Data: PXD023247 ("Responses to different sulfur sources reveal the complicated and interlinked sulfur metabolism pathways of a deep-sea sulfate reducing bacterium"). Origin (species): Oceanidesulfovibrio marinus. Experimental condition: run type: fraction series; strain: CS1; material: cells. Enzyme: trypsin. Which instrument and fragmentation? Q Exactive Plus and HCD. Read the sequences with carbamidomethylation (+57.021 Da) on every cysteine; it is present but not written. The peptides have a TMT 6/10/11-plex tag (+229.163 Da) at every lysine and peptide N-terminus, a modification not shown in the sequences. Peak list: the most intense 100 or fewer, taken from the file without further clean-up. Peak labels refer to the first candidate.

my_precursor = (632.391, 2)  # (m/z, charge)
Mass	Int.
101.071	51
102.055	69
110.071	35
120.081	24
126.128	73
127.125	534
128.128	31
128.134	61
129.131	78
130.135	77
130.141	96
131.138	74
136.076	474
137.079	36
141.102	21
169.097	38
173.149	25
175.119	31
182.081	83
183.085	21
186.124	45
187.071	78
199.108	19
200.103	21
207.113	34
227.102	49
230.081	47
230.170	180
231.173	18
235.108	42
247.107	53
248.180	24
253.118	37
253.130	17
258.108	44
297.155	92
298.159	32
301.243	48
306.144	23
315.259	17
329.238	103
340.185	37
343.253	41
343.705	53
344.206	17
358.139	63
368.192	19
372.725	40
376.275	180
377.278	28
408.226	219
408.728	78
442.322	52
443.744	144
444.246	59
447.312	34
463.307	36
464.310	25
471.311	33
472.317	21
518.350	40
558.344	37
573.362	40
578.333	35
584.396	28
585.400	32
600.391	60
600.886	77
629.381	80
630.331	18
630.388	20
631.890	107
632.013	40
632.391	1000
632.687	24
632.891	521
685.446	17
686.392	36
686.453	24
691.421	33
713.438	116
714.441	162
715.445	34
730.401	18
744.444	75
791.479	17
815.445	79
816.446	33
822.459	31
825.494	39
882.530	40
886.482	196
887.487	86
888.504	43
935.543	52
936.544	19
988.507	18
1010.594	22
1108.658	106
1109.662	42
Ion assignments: y1+ +K (376.275); y5+ (822.459); y6+ +L (935.543); b1+ +V (329.238); b2+ +L (442.322); b6+ (888.504); a1+ (301.243); p++ (632.391); whole tag (230.170); tag reporter (126.128); tag reporter (127.125); tag reporter (128.128); tag reporter (128.134); tag reporter (129.131); tag reporter (130.135); tag reporter (130.141); tag reporter (131.138); whole tag isotope (231.173); y1+ isotope (377.278); p++ isotope (632.891); y6+ isotope (936.544)
Sequences that fit:
1. VLSLMDK (leaning)